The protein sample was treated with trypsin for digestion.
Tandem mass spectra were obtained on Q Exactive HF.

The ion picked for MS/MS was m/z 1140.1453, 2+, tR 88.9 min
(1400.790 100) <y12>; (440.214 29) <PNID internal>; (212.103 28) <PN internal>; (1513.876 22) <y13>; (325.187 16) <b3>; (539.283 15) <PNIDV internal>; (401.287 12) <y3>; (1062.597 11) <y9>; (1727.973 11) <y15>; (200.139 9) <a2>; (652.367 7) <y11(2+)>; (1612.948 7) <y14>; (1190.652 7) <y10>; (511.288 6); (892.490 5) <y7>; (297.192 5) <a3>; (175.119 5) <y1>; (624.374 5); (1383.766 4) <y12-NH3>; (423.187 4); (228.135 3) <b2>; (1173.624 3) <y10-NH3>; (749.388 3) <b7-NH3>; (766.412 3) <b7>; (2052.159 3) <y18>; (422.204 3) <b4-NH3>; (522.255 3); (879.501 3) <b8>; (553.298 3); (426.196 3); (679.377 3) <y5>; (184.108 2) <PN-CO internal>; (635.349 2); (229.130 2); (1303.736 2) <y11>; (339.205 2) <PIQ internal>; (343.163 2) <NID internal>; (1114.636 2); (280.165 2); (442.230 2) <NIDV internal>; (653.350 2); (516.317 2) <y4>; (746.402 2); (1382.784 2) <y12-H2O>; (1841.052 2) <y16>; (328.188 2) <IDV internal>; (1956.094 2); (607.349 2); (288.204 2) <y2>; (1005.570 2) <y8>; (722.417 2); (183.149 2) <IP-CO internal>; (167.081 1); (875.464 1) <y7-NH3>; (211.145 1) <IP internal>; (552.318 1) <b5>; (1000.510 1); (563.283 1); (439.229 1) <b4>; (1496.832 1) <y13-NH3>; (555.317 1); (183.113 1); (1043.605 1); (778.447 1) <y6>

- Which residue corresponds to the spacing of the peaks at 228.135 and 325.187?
  A gap of 97.052 fits proline (P), residue mass 97.053.

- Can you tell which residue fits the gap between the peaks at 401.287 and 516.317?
  Between the peaks lies a gap of 115.030, matching aspartate (D), for which the residue mass is 115.027.

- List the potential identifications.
  NIPNIDVLPIQGINVYDILR
Assignment confidence: very strong